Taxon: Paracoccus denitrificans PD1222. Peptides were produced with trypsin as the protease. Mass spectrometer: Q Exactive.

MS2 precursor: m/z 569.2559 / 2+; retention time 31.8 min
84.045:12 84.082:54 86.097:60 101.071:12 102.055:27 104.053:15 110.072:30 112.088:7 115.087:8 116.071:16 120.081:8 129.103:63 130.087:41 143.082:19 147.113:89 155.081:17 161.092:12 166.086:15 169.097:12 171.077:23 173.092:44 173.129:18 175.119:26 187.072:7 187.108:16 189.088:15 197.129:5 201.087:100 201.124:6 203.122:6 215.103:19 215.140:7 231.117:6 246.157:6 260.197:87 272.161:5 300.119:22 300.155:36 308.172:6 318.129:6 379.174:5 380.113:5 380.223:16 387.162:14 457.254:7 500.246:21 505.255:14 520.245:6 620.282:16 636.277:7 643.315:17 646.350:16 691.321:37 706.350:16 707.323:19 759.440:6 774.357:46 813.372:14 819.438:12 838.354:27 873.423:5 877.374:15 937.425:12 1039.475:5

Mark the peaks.
| m/z | ion |
|---|---|
| 84.045 | imm. E-H2O |
| 102.055 | imm. E |
| 104.053 | imm. M |
| 112.088 | imm. R-NH3 |
| 173.092 | a2 |
| 175.119 | y1 |
| 201.087 | b2 |
| 272.161 | a3 |
| 300.155 | b3 |
| 505.255 | y5 |
| 620.282 | y6 |
| 691.321 | y7 |
| 774.357 | y8-CH4SO |
| 838.354 | y8 |
| 873.423 | y9-CH4SO |
| 937.425 | y9 |

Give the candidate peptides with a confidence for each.
1. AEVM(+15.99)ADAAGMR	98%

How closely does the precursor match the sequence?
m/z (calc) = 569.2550; error = +1.6 ppm.

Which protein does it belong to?
DUF541 domain-containing protein (Pden_1932, A1B3D1), residues 192 to 202.